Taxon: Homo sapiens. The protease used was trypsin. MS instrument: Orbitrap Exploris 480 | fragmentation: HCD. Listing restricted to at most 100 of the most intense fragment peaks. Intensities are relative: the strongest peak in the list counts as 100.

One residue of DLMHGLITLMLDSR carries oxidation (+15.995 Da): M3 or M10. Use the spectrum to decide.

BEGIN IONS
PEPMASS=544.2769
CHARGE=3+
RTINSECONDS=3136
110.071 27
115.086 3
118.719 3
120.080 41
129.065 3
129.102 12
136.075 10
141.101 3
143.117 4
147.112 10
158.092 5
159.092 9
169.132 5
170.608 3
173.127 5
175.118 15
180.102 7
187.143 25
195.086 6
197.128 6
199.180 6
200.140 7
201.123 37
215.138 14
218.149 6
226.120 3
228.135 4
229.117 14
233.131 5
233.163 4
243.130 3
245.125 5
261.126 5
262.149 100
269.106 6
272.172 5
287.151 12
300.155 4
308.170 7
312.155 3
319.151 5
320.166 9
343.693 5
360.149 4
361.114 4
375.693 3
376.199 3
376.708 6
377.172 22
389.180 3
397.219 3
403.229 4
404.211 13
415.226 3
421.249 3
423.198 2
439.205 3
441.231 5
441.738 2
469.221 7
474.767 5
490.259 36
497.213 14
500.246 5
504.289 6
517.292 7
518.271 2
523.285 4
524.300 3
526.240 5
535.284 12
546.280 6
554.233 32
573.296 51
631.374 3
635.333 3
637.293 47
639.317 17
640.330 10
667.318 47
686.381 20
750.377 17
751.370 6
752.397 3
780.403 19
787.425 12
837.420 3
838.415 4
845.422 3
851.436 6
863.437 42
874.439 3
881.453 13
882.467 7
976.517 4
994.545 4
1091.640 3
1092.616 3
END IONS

b5+ at 554.233, y5+ at 637.293 and b6+ at 667.318 can be explained by M10 but not by M3. The modification is assigned to M10: DLMHGLITLM[Oxidation]LDSR.

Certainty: 99%
Peak assignments: 110.071 -> H immonium | 158.092 -> y1-NH3+ | 175.118 -> y1+ | 187.143 -> internal-IT-CO | 195.086 -> internal-HG | 197.128 -> internal-IT-H2O | 201.123 -> a2+ | 215.138 -> internal-IT | 229.117 -> b2+ | 233.131 -> internal-LM[Oxidation]-CO | 245.125 -> y2-NH3+ | 261.126 -> internal-LM[Oxidation] | 262.149 -> y2+ | 269.106 -> internal-MH | 287.151 -> y5-CH4SO++ | 308.170 -> internal-HGL | 319.151 -> y5++ | 343.693 -> y6-CH4SO++ | 360.149 -> y3-NH3+ | 375.693 -> y6++ | 377.172 -> y3+ | 441.231 -> b8++ | 469.221 -> a4+ | 490.259 -> y4+ | 497.213 -> b4+ | 526.240 -> a5+ | 554.233 -> b5+ | 573.296 -> y5-CH4SO+ | 637.293 -> y5+ | 667.318 -> b6+ | 686.381 -> y6-CH4SO+ | 750.377 -> y6+ | 780.403 -> b7+ | 787.425 -> y7-CH4SO+ | 863.437 -> b8-H2O+ | 881.453 -> b8+ | 976.517 -> b9-H2O+ | 994.545 -> b9+